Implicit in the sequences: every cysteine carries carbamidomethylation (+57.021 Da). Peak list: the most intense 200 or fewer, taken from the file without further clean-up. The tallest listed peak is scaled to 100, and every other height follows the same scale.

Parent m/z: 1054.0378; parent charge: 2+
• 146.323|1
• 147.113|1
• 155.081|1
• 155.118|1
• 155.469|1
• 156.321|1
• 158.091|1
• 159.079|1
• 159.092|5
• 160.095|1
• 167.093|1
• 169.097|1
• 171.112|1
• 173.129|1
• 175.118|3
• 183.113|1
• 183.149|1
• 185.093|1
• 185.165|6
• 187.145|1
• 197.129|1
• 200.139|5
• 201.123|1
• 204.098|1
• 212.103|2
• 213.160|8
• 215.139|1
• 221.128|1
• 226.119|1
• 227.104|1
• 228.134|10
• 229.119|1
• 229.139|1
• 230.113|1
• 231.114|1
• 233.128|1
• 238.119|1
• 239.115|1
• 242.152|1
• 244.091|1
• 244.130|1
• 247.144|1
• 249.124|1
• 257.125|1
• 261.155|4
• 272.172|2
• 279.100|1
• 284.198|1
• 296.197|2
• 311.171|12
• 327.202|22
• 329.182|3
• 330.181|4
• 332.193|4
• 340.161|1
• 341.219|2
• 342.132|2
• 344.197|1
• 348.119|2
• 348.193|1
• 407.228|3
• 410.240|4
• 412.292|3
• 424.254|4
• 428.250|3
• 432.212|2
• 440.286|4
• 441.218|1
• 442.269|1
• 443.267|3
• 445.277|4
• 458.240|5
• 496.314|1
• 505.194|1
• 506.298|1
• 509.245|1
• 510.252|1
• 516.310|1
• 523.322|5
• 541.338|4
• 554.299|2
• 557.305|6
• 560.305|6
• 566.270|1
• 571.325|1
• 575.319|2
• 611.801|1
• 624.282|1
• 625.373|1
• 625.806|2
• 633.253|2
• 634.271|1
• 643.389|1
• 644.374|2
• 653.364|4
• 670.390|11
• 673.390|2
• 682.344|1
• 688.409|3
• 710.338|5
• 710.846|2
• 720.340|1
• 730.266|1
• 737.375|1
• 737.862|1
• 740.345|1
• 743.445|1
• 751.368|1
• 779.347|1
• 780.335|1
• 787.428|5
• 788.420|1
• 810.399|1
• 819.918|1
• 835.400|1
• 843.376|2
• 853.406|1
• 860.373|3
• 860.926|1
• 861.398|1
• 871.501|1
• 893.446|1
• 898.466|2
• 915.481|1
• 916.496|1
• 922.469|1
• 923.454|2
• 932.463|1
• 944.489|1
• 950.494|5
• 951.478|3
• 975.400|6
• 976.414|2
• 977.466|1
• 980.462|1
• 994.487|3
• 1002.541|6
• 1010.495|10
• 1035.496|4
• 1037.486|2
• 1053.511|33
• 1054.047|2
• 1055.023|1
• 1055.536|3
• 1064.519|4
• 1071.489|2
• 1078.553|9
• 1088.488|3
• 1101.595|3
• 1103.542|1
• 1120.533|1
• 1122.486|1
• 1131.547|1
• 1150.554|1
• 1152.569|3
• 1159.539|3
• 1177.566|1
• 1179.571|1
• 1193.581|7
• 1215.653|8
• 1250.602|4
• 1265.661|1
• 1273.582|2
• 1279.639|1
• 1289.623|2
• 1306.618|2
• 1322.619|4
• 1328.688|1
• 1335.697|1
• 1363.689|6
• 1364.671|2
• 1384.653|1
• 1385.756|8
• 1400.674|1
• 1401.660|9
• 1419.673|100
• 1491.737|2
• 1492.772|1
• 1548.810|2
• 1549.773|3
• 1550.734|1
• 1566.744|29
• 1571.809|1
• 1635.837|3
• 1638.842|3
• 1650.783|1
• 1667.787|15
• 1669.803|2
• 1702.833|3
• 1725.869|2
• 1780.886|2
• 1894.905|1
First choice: VLNLTFPEDYQNLDLANK (very high)
Mods: none
Precursor mass error: -1.1 ppm
Share of listed intensity explained: 53%
Bonds covered: 16 of 17
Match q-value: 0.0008
From protein: Trigger factor (tig, Q9I2U2)
Residues: 212-229
Organism: Pseudomonas aeruginosa
Measured neutral mass: 2106.061 Da
Peak identities: y1 147.113, a2 185.165, int(LT-CO) 187.145, int(LT-H2O) 197.129, int(LN-CO) 200.139, int(LD-CO) 201.123, b2 213.160, int(LT) 215.139, int(TF-CO) 221.128, int(PE) 227.104, int(LN) 228.134, int(LD) 229.119, int(LN) iso1 229.139, int(TF-H2O) 231.114, y2-NH3 244.130, int(TF) 249.124, y2 261.155, int(DY) 279.100, int(NLT-H2O) 311.171, b3 327.202, int(NLT) 329.182, y3 332.193, int(LNL) 341.219, int(PED) 342.132, a4 412.292, y4-NH3 428.250, b4 440.286, int(LNLT) 442.269, y4 445.277, int(PEDY) 505.194, b5-H2O 523.322, b5 541.338, y5 560.305, int(PEDYQ) 633.253, b6-H2O 670.390, y6 673.390, b6 688.409, y12 2+ 710.338, y12 2+ iso1 710.846, y7 787.428, y8-NH3 898.466, y8 915.481, y9 1078.553, y10 1193.581, y11 1322.619, y12-H2O 1401.660, y12 1419.673, y13 1566.744, y14 1667.787, y15 1780.886, y16 1894.905

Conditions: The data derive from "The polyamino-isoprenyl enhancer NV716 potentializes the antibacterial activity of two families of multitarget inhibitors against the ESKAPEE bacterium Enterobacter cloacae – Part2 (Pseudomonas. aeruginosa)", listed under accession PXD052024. This sample is of Pseudomonas aeruginosa BWHPSA046 origin. Conditions of this sample: strain: PAO1; material: total cell lysate; extract: streptavidin enrichment of desthiobiotin-clicked proteins. Peptides were produced with trypsin as the protease. Measured on Q Exactive Plus. Fragment m/z values are singly charged equivalents where a charge could be assigned, and as recorded otherwise.